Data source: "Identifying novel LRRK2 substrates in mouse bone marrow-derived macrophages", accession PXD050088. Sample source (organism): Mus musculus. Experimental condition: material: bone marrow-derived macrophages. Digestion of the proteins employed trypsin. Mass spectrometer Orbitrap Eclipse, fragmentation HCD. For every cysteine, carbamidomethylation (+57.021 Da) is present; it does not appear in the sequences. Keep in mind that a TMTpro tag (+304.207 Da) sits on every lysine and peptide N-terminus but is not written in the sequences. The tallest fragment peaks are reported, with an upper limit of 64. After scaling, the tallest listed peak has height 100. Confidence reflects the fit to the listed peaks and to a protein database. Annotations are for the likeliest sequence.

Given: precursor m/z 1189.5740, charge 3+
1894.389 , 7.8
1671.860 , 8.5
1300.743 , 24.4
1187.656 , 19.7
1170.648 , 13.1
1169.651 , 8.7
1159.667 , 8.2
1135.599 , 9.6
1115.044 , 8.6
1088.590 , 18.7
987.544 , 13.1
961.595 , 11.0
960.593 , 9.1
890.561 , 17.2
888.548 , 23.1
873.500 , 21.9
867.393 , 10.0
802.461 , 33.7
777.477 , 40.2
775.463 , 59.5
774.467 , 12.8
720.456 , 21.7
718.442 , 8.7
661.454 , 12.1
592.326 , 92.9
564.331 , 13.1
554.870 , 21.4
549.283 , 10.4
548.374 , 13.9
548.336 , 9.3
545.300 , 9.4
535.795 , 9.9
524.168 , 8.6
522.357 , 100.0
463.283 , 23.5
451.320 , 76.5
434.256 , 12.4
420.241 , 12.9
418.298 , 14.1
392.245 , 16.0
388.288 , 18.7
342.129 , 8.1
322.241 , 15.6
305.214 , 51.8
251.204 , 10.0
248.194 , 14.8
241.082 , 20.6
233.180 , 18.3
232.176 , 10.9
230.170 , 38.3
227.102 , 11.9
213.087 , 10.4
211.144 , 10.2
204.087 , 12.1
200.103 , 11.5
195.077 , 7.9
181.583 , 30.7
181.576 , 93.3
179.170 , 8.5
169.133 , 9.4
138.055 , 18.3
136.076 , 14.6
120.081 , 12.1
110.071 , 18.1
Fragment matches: y1 = 451.320, y2 = 522.357, y4 = 720.456, y5 = 777.477, y6 = 890.561, y7 = 961.595, b1 = 392.245, b2 = 463.283, b3 = 592.326, b5 = 802.461, b6 = 873.500, b7 = 987.544, b8 = 1088.590, b9 = 1187.656, b10 = 1300.743, b9-H2O = 1169.651, a3 = 564.331, a5 = 774.467, a9 = 1159.667, internal AQ = 200.103, internal PL = 211.144, internal EP = 227.102, cleaved tag = 305.214
Assignment: SAEPLANTVLAS(+79.97)ET(+79.97)EEEGNAQALGPTAK (prob. 0.99)
Modified residues: phosphorylation on S12 and phosphorylation on T14; Calculated mass: 3565.7087 Da; Cleavages seen: 15 of 27; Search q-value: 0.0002; Protein match: Treacle protein (Tcof1, O08784); Residues: 158-185; Residues whose order the peaks leave open: P4-L5, A11-Q21, P25-T26